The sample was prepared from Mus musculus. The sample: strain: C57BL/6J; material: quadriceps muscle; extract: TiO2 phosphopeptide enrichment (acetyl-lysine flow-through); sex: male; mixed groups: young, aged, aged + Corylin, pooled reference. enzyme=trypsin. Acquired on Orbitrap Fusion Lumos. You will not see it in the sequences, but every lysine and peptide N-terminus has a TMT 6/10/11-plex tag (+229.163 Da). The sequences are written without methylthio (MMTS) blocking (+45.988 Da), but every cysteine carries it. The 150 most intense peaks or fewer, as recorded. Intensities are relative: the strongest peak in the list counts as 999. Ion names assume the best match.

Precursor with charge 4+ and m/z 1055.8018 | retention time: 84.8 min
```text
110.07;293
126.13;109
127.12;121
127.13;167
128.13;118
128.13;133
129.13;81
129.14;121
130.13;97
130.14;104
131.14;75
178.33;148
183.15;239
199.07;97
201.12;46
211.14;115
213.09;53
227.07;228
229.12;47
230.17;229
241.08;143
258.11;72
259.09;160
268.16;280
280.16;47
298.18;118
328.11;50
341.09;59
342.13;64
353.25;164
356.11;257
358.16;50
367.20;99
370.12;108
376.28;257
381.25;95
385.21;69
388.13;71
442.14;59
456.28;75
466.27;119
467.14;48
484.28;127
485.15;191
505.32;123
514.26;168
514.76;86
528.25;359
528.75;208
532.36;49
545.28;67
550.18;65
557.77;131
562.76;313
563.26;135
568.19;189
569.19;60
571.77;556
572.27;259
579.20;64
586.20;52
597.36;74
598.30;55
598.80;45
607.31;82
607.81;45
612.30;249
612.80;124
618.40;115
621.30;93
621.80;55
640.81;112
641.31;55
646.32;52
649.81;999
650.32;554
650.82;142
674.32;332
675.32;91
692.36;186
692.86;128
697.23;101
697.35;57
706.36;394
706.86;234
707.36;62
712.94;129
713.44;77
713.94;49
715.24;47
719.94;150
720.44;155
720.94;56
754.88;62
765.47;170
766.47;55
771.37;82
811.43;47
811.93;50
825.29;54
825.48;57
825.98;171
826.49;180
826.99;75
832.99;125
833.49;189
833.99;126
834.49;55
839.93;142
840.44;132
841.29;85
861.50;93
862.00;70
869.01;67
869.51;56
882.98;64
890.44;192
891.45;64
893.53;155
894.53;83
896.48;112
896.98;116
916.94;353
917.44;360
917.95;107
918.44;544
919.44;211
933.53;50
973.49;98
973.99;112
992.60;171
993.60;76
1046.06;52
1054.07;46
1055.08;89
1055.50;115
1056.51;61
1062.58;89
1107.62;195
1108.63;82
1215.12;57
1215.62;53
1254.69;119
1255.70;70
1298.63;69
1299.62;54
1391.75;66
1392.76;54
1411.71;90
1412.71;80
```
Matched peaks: 649.81 -> b10++, 571.77 -> b8++, 650.32 -> b10++ iso1, 918.44 -> b6, 706.36 -> b11++, 917.44 -> y12++ iso1, 528.25 -> b7++, 916.94 -> y12++, 674.32 -> b4, 562.76 -> b8-H2O++, 110.07 -> H immonium, 268.16 -> internal GLP, 572.27 -> b8++ iso1, 376.28 -> y1, 612.30 -> b9-H2O++, 183.15 -> internal LP-CO, 706.86 -> b11++ iso1, 230.17 -> cleaved tag, 919.44 -> b6 iso1, 528.75 -> b7++ iso1, 1107.62 -> y7, 890.44 -> a6, 992.60 -> y6, 765.47 -> y4, 127.13 -> reporter, 259.09 -> internal EE, 893.53 -> y5, 241.08 -> internal EE-H2O, 839.93 -> b14++, 650.82 -> b10++ iso2, 563.26 -> b8-H2O++ iso1, 128.13 -> reporter, 840.44 -> b14++ iso1, 484.28 -> internal PLSSV, 612.80 -> b9-H2O++ iso1, 505.32 -> y2, 127.12 -> reporter, 129.14 -> reporter, 1254.69 -> y8, 128.13 -> reporter, 298.18 -> internal PLS, 896.98 -> b15++ iso1, 618.40 -> y3, 211.14 -> internal LP, 973.99 -> y13++ iso1, 640.81 -> b10-H2O++, 896.48 -> b15++, 126.13 -> reporter, 370.12 -> internal EEE-H2O, 917.95 -> y12++ iso2, 130.14 -> reporter, 973.49 -> y13++, 130.13 -> reporter, 381.25 -> internal GLPI, 621.30 -> b9++, 675.32 -> b4 iso1, 1411.71 -> b11, 841.29 -> internal PY[Phospho]THFD, 894.53 -> y5 iso1, 771.37 -> b5, 1108.63 -> y7 iso1, 129.13 -> reporter, 1412.71 -> b11 iso1, 993.60 -> y6 iso1, 131.14 -> reporter, 597.36 -> internal PLSSVI, 388.13 -> internal EEE, 1255.70 -> y8 iso1, 385.21 -> internal PLSS, 1298.63 -> b10, 545.28 -> b3, 1391.75 -> y9, 579.20 -> internal PY[Phospho]TH, 891.45 -> a6 iso1, 707.36 -> b11++ iso2, 754.88 -> b12++, 442.14 -> internal PY[Phospho]T, 341.09 -> internal PY[Phospho], 697.35 -> b11-H2O++, 1215.12 -> y18++, 621.80 -> b9++ iso1, 766.47 -> y4 iso1, 641.31 -> b10-H2O++ iso1, 1299.62 -> b10 iso1, 1392.76 -> y9 iso1, 1215.62 -> y18++ iso1, 646.32 -> a4, 811.93 -> b13++ iso1, 280.16 -> internal PLS-H2O, 811.43 -> b13++, 201.12 -> internal LS
Proposed sequence: GEEEPFHSVGLPIGLPLSSVIPY[Phospho]THFDVQFLEK
P(correct): 99%
Not ruled out: none
Chemical formula: C189[13C]8H298N41[15N]2O57P | Calculated mass: 4219.1688 Da | Mass error: +2.2 ppm | Matched intensity: 71% | Bonds covered: 24 of 32 | Protein's organism: Mus musculus | Precursor neutral mass: 4219.178 Da | Order taken from the database: G1-E3, P16-V20, P22-T24